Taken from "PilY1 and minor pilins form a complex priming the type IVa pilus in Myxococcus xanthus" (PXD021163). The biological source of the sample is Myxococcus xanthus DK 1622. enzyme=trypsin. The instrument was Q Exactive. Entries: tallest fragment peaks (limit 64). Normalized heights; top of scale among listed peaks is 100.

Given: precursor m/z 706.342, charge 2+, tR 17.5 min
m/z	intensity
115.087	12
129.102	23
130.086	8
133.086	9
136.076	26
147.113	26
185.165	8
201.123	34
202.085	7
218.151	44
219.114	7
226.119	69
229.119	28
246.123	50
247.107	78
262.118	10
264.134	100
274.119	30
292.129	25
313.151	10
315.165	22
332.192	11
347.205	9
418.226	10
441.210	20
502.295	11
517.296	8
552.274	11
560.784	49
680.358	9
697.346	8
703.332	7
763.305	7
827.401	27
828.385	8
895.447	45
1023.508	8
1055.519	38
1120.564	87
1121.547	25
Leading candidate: QYPQSQYVAEAK (probable, 90%)
Calculated monoisotopic mass: 1410.6779 Da | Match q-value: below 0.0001 | From protein: Competence lipoprotein ComL (MXAN_1998, Q1DAU0)
Labelled peaks:
ion	m/z
y1-H2O	129.102
y1-NH3	130.086
imm Y	136.076
y1	147.113
y2-NH3	201.123
y2	218.151
internal PQ	226.119
a2	264.134
b2-H2O	274.119
b2	292.129
internal PQS	313.151
y4	418.226
internal PQSQ	441.210
y5	517.296
y10-NH3++	552.274
y10++	560.784
y6	680.358
precursor-H2O++	697.346
y8	895.447
y9	1023.508
y10	1120.564